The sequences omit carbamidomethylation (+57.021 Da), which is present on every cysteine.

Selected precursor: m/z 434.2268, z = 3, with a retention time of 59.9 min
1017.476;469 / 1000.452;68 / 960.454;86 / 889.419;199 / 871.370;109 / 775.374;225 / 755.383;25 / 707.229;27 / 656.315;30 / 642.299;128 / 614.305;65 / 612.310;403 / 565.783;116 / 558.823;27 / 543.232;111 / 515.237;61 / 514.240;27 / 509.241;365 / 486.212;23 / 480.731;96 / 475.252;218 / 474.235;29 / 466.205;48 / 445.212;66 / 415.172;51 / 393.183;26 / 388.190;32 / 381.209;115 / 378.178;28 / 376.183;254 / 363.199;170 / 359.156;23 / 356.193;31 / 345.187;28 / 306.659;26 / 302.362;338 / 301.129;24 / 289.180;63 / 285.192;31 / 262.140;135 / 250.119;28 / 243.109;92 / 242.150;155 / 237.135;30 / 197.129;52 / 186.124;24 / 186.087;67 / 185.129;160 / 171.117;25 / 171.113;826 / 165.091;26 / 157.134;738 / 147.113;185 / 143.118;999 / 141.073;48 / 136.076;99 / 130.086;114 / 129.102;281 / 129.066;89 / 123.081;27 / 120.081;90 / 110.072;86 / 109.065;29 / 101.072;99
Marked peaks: 147.113 y1; 262.140 y2; 376.183 y3; 475.252 y4; 612.310 y5; 306.659 y5^2+; 775.374 y6; 388.190 y6^2+; 889.419 y7; 445.212 y7^2+; 960.454 y8; 480.731 y8^2+; 1017.476 y9; 509.241 y9^2+; 565.783 y10^2+; 171.113 b2; 129.102 y1-H2O; 130.086 y1-NH3; 359.156 y3-NH3; 1000.452 y9-NH3; 143.118 a2; 101.072 internal GA-CO; 129.066 internal GA; 157.134 internal AI-CO; 185.129 internal AI; 186.087 internal AN; 237.135 internal HV; 242.150 internal AIG; 243.109 internal GAN; 301.129 internal YH; 356.193 internal IGAN; 415.172 internal NYH; 466.205 internal HVND; 486.212 internal ANYH; 514.240 internal NYHV; 110.072 H immonium; 136.076 Y immonium
Top candidate: VAIGANYHVNDK
P(correct): 0.80
Other candidates: VALGANYHVNDK 0.20
I/L variants: identical fragment masses.

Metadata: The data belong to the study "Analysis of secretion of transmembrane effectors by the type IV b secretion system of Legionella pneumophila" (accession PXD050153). Taxon: Legionella pneumophila. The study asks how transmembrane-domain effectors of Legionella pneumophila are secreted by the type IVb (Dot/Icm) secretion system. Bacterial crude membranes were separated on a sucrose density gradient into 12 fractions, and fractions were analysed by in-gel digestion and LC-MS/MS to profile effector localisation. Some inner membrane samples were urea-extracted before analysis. Proteolytic enzyme: trypsin. The measurements used Q Exactive as the mass spectrometer and HCD for fragmentation.